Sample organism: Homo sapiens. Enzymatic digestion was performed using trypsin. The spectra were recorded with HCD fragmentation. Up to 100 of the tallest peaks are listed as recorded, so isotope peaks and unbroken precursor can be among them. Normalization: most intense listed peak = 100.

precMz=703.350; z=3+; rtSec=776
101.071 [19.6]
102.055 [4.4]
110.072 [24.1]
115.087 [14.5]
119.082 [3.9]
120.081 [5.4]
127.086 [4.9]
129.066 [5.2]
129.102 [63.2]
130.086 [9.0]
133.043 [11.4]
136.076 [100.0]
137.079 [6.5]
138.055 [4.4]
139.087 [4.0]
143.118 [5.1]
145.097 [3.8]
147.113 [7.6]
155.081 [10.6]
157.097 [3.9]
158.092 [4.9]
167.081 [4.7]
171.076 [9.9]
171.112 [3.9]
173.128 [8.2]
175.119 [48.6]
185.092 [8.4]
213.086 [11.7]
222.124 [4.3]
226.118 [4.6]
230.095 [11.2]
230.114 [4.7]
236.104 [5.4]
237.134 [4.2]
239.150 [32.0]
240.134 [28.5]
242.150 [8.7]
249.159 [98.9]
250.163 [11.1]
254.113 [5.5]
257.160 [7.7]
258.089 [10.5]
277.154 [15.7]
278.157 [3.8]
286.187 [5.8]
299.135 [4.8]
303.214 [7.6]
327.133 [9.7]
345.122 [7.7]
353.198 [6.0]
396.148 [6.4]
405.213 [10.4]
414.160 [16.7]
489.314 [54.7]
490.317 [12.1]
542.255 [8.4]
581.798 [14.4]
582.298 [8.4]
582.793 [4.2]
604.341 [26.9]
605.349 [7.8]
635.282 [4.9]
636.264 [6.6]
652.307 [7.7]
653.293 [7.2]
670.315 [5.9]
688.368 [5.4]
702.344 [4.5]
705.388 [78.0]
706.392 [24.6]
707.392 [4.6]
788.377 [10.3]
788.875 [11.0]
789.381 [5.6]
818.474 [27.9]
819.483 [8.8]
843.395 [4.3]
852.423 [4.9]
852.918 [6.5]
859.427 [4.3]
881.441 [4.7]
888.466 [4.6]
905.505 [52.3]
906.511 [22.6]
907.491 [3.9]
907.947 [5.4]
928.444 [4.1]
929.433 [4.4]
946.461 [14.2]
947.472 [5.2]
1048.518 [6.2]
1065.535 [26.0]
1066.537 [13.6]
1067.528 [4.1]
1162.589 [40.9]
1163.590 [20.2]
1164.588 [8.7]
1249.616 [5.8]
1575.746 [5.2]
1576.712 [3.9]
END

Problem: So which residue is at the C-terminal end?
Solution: Arginine, symbol R.

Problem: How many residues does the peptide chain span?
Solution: It has 18 residues.

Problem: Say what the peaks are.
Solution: y1 = 175.12, y2 = 303.21, y4 = 489.31, y5 = 604.34, y6 = 705.39, y6++ = 353.20, y7 = 818.47, y8 = 905.51, y9 = 1065.54, y10 = 1162.59, y10++ = 581.80, y11 = 1249.62, y14 = 1575.75, y14++ = 788.38, y15++ = 852.42, b2 = 277.15, b3 = 405.21, b7 = 859.43, b8 = 946.46, y1-NH3 = 158.09, y2-NH3 = 286.19, y6-NH3 = 688.37, y9-NH3 = 1048.52, y16-NH3++ = 907.95, b8-H2O = 928.44, b8-NH3 = 929.43, a2 = 249.16, int. SP-CO = 157.10, int. SP-H2O = 167.08, int. SP = 185.09, int. PD = 213.09, int. PC[Carbamidomethyl]-CO = 230.10, int. IQ = 242.15, int. QK = 257.16, int. PC[Carbamidomethyl] = 258.09, int. NSP = 299.14, int. PDN = 327.13, int. SPC[Carbamidomethyl] = 345.12, int. PDNS = 414.16, imm Q = 101.07, imm C(cam) = 133.04, imm Y = 136.08, imm Y M+1 = 137.08, a2 M+1 = 250.16, b2 M+1 = 278.16, y4 M+1 = 490.32, y10++ M+1 = 582.30, y5 M+1 = 605.35, y6 M+1 = 706.39, y6 M+2 = 707.39, y14++ M+1 = 788.88, y14++ M+2 = 789.38, y7 M+1 = 819.48, y15++ M+1 = 852.92, y8 M+1 = 906.51, b8 M+1 = 947.47, y9 M+1 = 1066.54, y10 M+1 = 1163.59, y10 M+2 = 1164.59

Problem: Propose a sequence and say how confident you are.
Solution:
* YIQKPDNSPC[Carbamidomethyl]SITDSVKR, probability 99%

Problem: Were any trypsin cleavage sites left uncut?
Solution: Missed cleavages: 1; C-terminal to K17.

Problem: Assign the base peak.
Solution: The signal at m/z 136.076 is annotated imm Y: the immonium ion of tyrosine.

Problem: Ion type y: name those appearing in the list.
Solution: y1, y2, y4, y5, y6, y7, y8, y9, y10, y11, y14 and y15.